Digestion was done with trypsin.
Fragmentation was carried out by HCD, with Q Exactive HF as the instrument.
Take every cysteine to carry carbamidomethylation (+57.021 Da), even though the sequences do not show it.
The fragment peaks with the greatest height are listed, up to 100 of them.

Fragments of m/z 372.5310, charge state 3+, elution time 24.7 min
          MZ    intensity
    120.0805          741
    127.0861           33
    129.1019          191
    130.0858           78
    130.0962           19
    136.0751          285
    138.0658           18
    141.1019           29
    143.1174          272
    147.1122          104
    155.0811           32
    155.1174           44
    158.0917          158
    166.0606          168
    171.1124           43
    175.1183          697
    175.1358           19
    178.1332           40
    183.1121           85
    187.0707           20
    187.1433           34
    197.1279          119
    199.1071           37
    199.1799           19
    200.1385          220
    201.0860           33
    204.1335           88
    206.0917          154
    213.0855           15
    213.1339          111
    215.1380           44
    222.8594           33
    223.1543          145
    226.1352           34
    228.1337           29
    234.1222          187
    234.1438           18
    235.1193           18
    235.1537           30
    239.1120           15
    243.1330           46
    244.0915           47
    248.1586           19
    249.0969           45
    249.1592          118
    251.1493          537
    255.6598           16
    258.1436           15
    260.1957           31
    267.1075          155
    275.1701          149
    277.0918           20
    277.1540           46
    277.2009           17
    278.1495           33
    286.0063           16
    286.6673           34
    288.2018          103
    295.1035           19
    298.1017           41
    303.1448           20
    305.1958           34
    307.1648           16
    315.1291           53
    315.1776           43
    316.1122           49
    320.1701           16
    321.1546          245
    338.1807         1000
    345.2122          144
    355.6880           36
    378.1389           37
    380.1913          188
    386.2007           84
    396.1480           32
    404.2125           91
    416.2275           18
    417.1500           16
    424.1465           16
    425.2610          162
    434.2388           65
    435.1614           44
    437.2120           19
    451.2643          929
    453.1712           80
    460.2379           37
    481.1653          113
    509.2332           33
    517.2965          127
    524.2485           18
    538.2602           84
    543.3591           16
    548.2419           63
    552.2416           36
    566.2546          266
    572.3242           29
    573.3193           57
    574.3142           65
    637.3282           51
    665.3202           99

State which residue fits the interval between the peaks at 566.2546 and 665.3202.
A gap of 99.0656 fits valine (V), residue mass 99.0684.

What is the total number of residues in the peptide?
9 amino acid residues.

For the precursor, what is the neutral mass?
Using (m/z − 1.00728) × 3, the mass is 1114.571 Da.

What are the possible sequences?
LHEEGVIYR
Reliability: 0.99
Close rivals: -

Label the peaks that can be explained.
Y immonium = 136.0751 | y1-NH3 = 158.0917 | y1 = 175.1183 | int. EG = 187.0707 | a2 = 223.1543 | y3++ = 226.1352 | int. HE-CO = 239.1120 | int. HE-H2O = 249.0969 | int. IY-CO = 249.1592 | b2 = 251.1493 | int. HE = 267.1075 | int. IY = 277.1540 | int. EEG-H2O = 298.1017 | int. EEG = 316.1122 | y2-H2O = 320.1701 | y2-NH3 = 321.1546 | y2 = 338.1807 | int. HEE-H2O = 378.1389 | b3 = 380.1913 | int. HEE = 396.1480 | y3-NH3 = 434.2388 | y3 = 451.2643 | int. HEEG = 453.1712 | b4 = 509.2332 | a5 = 538.2602 | b5-H2O = 548.2419 | b5 = 566.2546 | a6 = 637.3282 | b6 = 665.3202

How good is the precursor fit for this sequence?
Referenced to the computed m/z of 372.5330, the error is -5.3 ppm.

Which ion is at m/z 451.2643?
For m/z 451.2643, the assignment is y3: the last 3 residues (IYR), charge 1+.

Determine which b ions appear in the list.
b2, b3, b4, b5 and b6.

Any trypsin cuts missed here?
None were missed.